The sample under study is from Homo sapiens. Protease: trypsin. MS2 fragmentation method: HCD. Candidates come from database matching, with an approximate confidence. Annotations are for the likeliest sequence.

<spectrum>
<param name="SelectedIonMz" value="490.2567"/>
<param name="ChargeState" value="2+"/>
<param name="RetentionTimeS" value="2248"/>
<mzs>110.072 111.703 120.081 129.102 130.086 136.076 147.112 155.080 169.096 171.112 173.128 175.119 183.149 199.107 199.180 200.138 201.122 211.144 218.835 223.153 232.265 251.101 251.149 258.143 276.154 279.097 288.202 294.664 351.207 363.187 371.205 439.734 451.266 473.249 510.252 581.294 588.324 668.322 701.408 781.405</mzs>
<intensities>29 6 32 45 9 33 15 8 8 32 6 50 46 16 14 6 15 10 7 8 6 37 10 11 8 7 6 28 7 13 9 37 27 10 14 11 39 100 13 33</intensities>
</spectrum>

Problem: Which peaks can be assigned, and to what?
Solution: {"147.112": "y(1) +K", "276.154": "y(2) +E", "363.187": "y(3) +S", "510.252": "y(4) +F", "581.294": "y(5) +A", "668.322": "y(6) +S", "781.405": "y(7) +L", "439.734": "y(8)²⁺ +P", "199.107": "b(2) +TP", "129.102": "y(1)-H2O", "130.086": "y(1)-NH3", "258.143": "y(2)-H2O", "171.112": "a(2)", "173.128": "LS-CO internal", "183.149": "PL-CO internal", "201.122": "LS internal", "211.144": "PL internal", "120.081": "Imm-F"}

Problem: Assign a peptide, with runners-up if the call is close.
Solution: TPLSAFSEK
ID confidence: 99%

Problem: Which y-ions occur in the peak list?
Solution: y1, y2, y3, y4, y5, y6, y7 and y8.

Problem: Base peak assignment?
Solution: It is y(6) at m/z 668.322: the last 6 residues (SAFSEK), charge 1+.

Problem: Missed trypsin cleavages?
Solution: Zero.

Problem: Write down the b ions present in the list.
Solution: b2.